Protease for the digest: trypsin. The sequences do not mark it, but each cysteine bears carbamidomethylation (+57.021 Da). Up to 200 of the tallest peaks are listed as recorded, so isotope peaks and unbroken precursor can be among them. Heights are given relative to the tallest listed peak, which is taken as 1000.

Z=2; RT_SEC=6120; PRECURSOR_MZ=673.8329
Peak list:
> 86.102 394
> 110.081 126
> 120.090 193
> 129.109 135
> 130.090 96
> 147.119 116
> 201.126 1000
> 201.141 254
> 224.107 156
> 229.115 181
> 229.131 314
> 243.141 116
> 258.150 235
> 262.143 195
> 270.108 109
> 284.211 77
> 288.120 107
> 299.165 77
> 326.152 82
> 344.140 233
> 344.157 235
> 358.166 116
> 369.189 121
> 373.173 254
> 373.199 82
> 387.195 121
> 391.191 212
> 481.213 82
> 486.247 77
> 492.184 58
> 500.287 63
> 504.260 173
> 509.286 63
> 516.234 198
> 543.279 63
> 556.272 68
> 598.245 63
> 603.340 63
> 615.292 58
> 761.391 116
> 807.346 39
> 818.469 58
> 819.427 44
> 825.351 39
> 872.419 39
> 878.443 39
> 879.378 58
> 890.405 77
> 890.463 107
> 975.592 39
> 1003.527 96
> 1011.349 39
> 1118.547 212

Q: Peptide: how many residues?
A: 12 residues in total.

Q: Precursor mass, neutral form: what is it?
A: Multiplying (m/z − 1.00728) by 2 gives a neutral mass of 1345.651 Da.

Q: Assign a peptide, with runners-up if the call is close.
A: {"DIDIESAVLEDK": "99%"}

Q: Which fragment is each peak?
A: 201.126 -> a2, 373.173 -> y3-H2O, 344.140 -> b3, 391.191 -> y3, 1118.547 -> y10, 262.143 -> y2, 229.115 -> b2, 504.260 -> y4, 761.391 -> y7, 270.108 -> internal-ESA-H2O, 890.463 -> y8, 288.120 -> internal-ESA, 130.090 -> y1-NH3, 1003.527 -> y9, 486.247 -> y4-H2O, 603.340 -> y5, 872.419 -> y8-H2O

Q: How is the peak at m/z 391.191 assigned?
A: The signal at m/z 391.191 corresponds to y3, namely the last 3 residues (EDK), charge 1+.